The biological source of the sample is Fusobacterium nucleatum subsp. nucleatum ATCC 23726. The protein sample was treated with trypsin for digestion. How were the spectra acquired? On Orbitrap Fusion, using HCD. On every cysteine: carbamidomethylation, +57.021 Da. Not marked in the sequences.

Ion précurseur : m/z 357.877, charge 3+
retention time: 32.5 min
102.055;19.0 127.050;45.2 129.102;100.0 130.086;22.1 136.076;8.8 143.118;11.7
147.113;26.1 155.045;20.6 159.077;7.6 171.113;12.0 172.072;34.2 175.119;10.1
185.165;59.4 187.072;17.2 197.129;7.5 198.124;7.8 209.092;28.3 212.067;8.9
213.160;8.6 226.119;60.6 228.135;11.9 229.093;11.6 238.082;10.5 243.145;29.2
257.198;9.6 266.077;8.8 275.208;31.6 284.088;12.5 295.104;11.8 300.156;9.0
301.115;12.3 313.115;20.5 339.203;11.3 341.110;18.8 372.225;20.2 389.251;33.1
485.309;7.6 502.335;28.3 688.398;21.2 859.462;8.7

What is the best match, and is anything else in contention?
VLGNGELNKK
Probability correct: 0.99
Other contenders: none found

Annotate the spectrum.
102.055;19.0[imm(E)] 127.050;45.2[n/a] 129.102;100.0[y1-H2O] 130.086;22.1[y1-NH3] 136.076;8.8[n/a] 143.118;11.7[n/a]
147.113;26.1[y1] 155.045;20.6[n/a] 159.077;7.6[n/a] 171.113;12.0[n/a] 172.072;34.2[n/a] 175.119;10.1[n/a]
185.165;59.4[a2] 187.072;17.2[n/a] 197.129;7.5[n/a] 198.124;7.8[n/a] 209.092;28.3[n/a] 212.067;8.9[n/a]
213.160;8.6[b2] 226.119;60.6[n/a] 228.135;11.9[n/a] 229.093;11.6[internal GNG] 238.082;10.5[n/a] 243.145;29.2[n/a]
257.198;9.6[y2-H2O] 266.077;8.8[n/a] 275.208;31.6[y2] 284.088;12.5[n/a] 295.104;11.8[n/a] 300.156;9.0[internal GEL]
301.115;12.3[internal NGE] 313.115;20.5[n/a] 339.203;11.3[n/a] 341.110;18.8[n/a] 372.225;20.2[y3-NH3] 389.251;33.1[y3]
485.309;7.6[y4-NH3] 502.335;28.3[y4] 688.398;21.2[y6] 859.462;8.7[y8]

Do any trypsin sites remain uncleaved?
1 altogether: after K9.